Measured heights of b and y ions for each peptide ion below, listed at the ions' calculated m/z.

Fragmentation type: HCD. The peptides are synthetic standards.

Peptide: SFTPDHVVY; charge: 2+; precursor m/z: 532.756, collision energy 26
182.081 = 97 <y1+>,
235.108 = 89 <b2+>,
281.150 = 22 <y2+>,
336.155 = 38 <b3+>,
365.182 = 9 <y6++>,
392.685 = 4 <b7++>,
415.706 = 25 <y7++>,
433.208 = 26 <b4+>,
442.219 = 6 <b8++>,
489.240 = 2 <y8++>,
517.277 = 6 <y4+>,
632.304 = 4 <y5+>,
685.294 = 3 <b6+>,
729.357 = 96 <y6+>,
784.362 = 17 <b7+>,
830.404 = 100 <y7+>,
883.431 = 46 <b8+>

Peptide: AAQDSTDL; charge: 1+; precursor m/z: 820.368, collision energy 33
132.102 = 6 <y1+>,
143.081 = 69 <b2+>,
247.129 = 32 <y2+>,
271.140 = 70 <b3+>,
348.177 = 12 <y3+>,
386.167 = 100 <b4+>,
435.209 = 6 <y4+>,
473.199 = 25 <b5+>,
550.235 = 5 <y5+>,
678.294 = 12 <y6+>,
689.274 = 10 <b7+>

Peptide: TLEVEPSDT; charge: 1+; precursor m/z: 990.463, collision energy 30
120.066 = 1 <y1+>,
215.139 = 21 <b2+>,
235.092 = 4 <y2+>,
322.124 = 6 <y3+>,
344.182 = 39 <b3+>,
419.177 = 100 <y4+>,
443.250 = 15 <b4+>,
548.220 = 7 <y5+>,
572.293 = 7 <b5+>

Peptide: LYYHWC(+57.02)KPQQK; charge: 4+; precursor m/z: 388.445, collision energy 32
147.113 = 39 <y1+>,
250.645 = 15 <y4++>,
275.171 = 33 <y2+>,
277.155 = 2 <b2+>,
314.692 = 2 <y5++>,
351.165 = 2 <b7+++>,
371.187 = 35 <y8+++>,
394.708 = 8 <y6++>,
403.230 = 5 <y3+>,
425.541 = 9 <y9+++>,
479.896 = 5 <y10+++>,
487.747 = 22 <y7++>,
500.283 = 100 <y4+>,
556.277 = 57 <y8++>,
628.378 = 18 <y5+>,
637.809 = 13 <y9++>,
638.800 = 4 <b9++>,
788.408 = 24 <y6+>,
974.488 = 22 <y7+>

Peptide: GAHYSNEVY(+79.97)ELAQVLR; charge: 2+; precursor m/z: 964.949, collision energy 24
175.119 = 12 <y1+>,
266.125 = 33 <b3+>,
288.203 = 10 <y2+>,
387.271 = 11 <y3+>,
429.188 = 30 <b4+>,
515.330 = 14 <y4+>,
516.220 = 15 <b5+>,
586.367 = 11 <y5+>,
630.263 = 12 <b6+>,
699.451 = 3 <y6+>,
759.306 = 12 <b7+>,
828.494 = 8 <y7+>,
832.390 = 7 <y13++>,
858.374 = 16 <b8+>,
900.919 = 100 <y14++>,
936.438 = 7 <y15++>,
1071.523 = 24 <y8+>,
1101.404 = 3 <b9+>,
1170.592 = 18 <y9+>,
1230.446 = 3 <b10+>,
1299.634 = 3 <y10+>,
1343.530 = 10 <b11+>,
1413.677 = 15 <y11+>,
1414.568 = 13 <b12+>,
1500.709 = 36 <y12+>,
1542.626 = 4 <b13+>,
1641.694 = 7 <b14+>,
1663.773 = 20 <y13+>,
1754.779 = 3 <b15+>

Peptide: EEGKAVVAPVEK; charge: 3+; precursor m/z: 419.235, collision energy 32
147.113 = 15 <y1+>,
236.642 = 37 <y4++>,
259.092 = 2 <b2+>,
272.160 = 3 <y5++>,
276.155 = 46 <y2+>,
375.224 = 23 <y3+>,
444.209 = 1 <b4+>,
472.277 = 100 <y4+>,
515.246 = 4 <b5+>,
543.314 = 39 <y5+>,
614.314 = 7 <b6+>,
642.382 = 14 <y6+>,
713.383 = 1 <b7+>,
741.451 = 4 <y7+>,
812.488 = 4 <y8+>

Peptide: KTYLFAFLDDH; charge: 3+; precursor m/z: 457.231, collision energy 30
156.077 = 75 <y1+>,
230.150 = 7 <b2+>,
250.111 = 5 <y4++>,
271.104 = 58 <y2+>,
323.645 = 14 <y5++>,
386.131 = 83 <y3+>,
393.213 = 9 <b3+>,
499.215 = 100 <y4+>,
506.297 = 65 <b4+>,
646.283 = 65 <y5+>,
653.366 = 43 <b5+>,
717.320 = 28 <y6+>,
724.403 = 34 <b6+>,
864.389 = 2 <y7+>,
871.471 = 7 <b7+>

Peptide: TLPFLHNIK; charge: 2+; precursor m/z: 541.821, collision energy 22
215.139 = 11 <b2+>,
434.756 = 100 <y7++>,
491.298 = 1 <y8++>,
511.299 = 2 <y4+>,
624.383 = 2 <y5+>,
771.451 = 2 <y6+>,
868.504 = 24 <y7+>

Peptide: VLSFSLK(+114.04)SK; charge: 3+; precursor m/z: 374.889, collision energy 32
147.113 = 11 <y1+>,
213.160 = 29 <b2+>,
234.145 = 45 <y2+>,
300.192 = 8 <b3+>,
412.237 = 2 <y6++>,
447.260 = 1 <b4+>,
476.283 = 100 <y3+>,
534.292 = 1 <b5+>,
589.367 = 32 <y4+>,
676.399 = 84 <y5+>,
823.467 = 14 <y6+>,
910.499 = 14 <y7+>

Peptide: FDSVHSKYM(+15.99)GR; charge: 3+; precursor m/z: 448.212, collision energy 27
232.140 = 2 <y2+>,
263.103 = 19 <b2+>,
271.623 = 1 <y4++>,
335.671 = 1 <y5++>,
350.135 = 5 <b3+>,
379.187 = 10 <y6++>,
447.716 = 53 <y7++>,
497.250 = 9 <y8++>,
540.766 = 68 <y9++>,
542.239 = 10 <y4+>,
598.280 = 100 <y10++>,
670.334 = 5 <y5+>,
757.366 = 14 <y6+>,
894.425 = 4 <y7+>